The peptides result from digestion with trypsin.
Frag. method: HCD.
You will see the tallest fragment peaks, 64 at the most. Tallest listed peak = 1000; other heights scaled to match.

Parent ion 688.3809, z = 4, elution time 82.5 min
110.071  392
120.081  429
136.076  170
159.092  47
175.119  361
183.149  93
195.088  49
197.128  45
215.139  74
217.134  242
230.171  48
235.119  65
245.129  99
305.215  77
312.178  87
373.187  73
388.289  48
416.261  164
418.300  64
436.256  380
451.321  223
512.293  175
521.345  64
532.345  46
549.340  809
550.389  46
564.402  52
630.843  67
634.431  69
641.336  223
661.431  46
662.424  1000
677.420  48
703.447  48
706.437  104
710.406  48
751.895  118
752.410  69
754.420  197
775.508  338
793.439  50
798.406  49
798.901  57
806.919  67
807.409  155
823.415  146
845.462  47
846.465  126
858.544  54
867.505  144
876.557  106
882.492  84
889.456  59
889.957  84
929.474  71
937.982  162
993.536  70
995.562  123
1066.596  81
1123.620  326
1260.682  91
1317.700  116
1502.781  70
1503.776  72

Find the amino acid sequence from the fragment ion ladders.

The precursor ion at m/z 688.3809 carries charge 4+, so its neutral mass is 2749.494 Da.

The y series is read from the C-terminus and starts from water plus a proton (19.018):
y1 175.119: +156.101 = R
y2 312.178: +137.059 = H
y4 512.293: +200.115 = maybe L/I + S, or T + V; order not shown
y5 641.336: +129.043 = E
y6 754.420: +113.084 = L/I
y7 867.505: +113.085 = L/I
y8 995.562: +128.057 = Q
y9 1066.596: +71.034 = A
y10 1123.620: +57.024 = G
y11 1260.682: +137.062 = H
y12 1317.700: +57.018 = G
y14 1502.781: +185.081 = maybe A + N, or G + Q; order not shown
Step from the final y ion to the whole peptide (MH+): 1247.72 = an unread stretch

b ions, from the N-terminus, starting at a proton (1.007):
b1 436.256: +435.249 = M with the terminal +304.21
b2 549.340: +113.084 = L/I
b3 662.424: +113.084 = L/I
b4 775.508: +113.084 = L/I
b5 876.557: +101.049 = T

Given the precursor mass, the b ion at 876.557 and the y ion at 1502.781 break bonds that are 372.17 apart: tentatively W + W

Sequence with mass gaps: [TMTpro]-MLLLT{372.17}{185.081}GHGAQLLE{200.115}HR. Any L could be I.

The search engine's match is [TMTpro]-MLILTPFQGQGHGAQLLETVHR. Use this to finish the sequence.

372.17 Da is PFQ, whose residues add up to 372.180.
185.081 Da is GQ, whose residues add up to 185.080.
200.115 Da is TV, whose residues add up to 200.116.
Calculated mass 2749.502 Da; observed 2749.494 Da.

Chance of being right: 0.99
Peak identities: {"b3": 662.424, "b2": 549.340, "immonium F": 120.081, "immonium H": 110.071, "b1": 436.256, "y1": 175.119, "b4": 775.508, "y10": 1123.620, "internal PF-CO": 217.134, "y5": 641.336, "y6": 754.420, "y4": 512.293, "y17++": 937.982, "y15-NH3++": 807.409, "y7": 867.505, "y8": 995.562, "y14++": 751.895, "y12": 1317.700, "b5": 876.557, "internal PF": 245.129, "y11": 1260.682, "y2": 312.178, "y16++ M+1": 889.957, "y9": 1066.596, "whole tag": 305.215, "internal LT": 215.139, "internal PFQ": 373.187, "y14 M+1": 1503.776, "y17-NH3++": 929.474, "y14": 1502.781, "a3": 634.431, "y15-H2O++": 806.919, "y11++": 630.843, "a2": 521.345, "y16++": 889.456, "b5-H2O": 858.544, "internal GH": 195.088, "internal LT-H2O": 197.128}